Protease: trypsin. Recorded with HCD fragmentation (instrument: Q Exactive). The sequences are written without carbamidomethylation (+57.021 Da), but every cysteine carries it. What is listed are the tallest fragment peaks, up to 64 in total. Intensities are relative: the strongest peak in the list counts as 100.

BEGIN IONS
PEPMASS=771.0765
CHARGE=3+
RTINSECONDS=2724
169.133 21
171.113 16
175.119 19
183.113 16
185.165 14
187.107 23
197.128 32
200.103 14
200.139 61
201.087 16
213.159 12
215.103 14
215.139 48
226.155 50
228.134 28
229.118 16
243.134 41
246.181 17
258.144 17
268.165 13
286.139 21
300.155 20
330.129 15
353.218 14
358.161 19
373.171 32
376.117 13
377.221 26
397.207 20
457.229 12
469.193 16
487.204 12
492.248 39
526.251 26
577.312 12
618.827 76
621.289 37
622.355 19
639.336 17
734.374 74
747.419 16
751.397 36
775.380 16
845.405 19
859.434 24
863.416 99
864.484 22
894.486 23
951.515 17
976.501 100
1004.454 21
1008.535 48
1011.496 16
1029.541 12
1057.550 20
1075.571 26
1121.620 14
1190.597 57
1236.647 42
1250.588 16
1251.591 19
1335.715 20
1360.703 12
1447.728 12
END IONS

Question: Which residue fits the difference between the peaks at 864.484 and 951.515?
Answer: Observed 87.031, residue mass 87.032, matched to serine (S).

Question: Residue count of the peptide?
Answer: Residues: 21.

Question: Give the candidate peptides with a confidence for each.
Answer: PKPVAEEISGIDVLELEDMVK
P(correct): 99%

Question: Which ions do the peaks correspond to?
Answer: 169.133 (PV-CO internal) | 171.113 (VA internal) | 185.165 (VL-CO internal) | 187.107 (DV-CO internal) | 197.128 (PV internal) | 201.087 (AE internal) | 213.159 (VL internal) | 215.103 (DV internal) | 215.139 (EI-CO internal) | 226.155 (b2) | 229.118 (ID internal) | 243.134 (EI internal) | 246.181 (y2) | 258.144 (ISG internal) | 268.165 (PVA internal) | 286.139 (GID internal) | 300.155 (VAE internal) | 330.129 (AEE internal) | 358.161 (LED internal) | 373.171 (SGID internal) | 376.117 (EDM internal) | 377.221 (y3) | 397.207 (PVAE internal) | 457.229 (DVLE internal) | 487.204 (ELED internal) | 492.248 (y4) | 526.251 (PVAEE internal) | 618.827 (b12^2) | 621.289 (y5) | 622.355 (b6) | 639.336 (PVAEEI internal) | 734.374 (y6) | 751.397 (b7) | 845.405 (y7-H2O) | 863.416 (y7) | 864.484 (b8) | 951.515 (b9) | 976.501 (y8) | 1008.535 (b10) | 1057.550 (y9-H2O) | 1075.571 (y9) | 1121.620 (b11) | 1190.597 (y10) | 1236.647 (b12) | 1335.715 (b13) | 1360.703 (y12) | 1447.728 (y13)

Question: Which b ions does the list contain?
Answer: b2, b6, b7, b8, b9, b10, b11, b12 and b13.

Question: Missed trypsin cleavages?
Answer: Missed cleavages: none.